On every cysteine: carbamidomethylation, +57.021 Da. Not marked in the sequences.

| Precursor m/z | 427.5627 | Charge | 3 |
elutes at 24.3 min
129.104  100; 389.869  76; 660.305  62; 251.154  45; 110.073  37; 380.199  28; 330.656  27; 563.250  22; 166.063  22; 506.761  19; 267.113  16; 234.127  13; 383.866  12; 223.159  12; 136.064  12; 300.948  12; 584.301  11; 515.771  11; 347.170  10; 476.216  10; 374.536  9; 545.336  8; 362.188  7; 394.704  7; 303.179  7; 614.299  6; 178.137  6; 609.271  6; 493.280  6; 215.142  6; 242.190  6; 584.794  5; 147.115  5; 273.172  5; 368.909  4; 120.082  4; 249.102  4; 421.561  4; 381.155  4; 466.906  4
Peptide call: LHELKPSEGS(fo)R (confidence 0.85)
Mods: formylation on S10; Molecular formula: C54H89N17O19; Precursor error: +11.1 ppm; Bond coverage: 8 of 10; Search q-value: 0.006; From protein: Large ribosomal subunit protein uL15 (rplO, A0A1D2LJQ8); Position in protein: 3-13; Precursor neutral mass: 1279.666 Da
Peaks accounted for: 110.073 (immonium H); 223.159 (a2+); 242.190 (int. LK); 249.102 (int. HE-H2O); 251.154 (b2+); 267.113 (int. HE); 330.656 (y6++); 347.170 (y3+); 362.188 (b3-H2O+); 380.199 (b3+); 389.869 (y10+++); 394.704 (y7++); 421.561 (precursor-H2O+++); 476.216 (y4+); 493.280 (b4+); 506.761 (y9-H2O++); 515.771 (y9++); 563.250 (y5+); 584.301 (y10++); 660.305 (y6+)

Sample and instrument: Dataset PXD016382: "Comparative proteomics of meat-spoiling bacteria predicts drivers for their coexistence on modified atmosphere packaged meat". Sample details: material: bacterial cells; medium: meat simulation medium; time: exponential growth phase. Protein cleavage by trypsin. Instrument and fragmentation method: Q Exactive HF-X, HCD.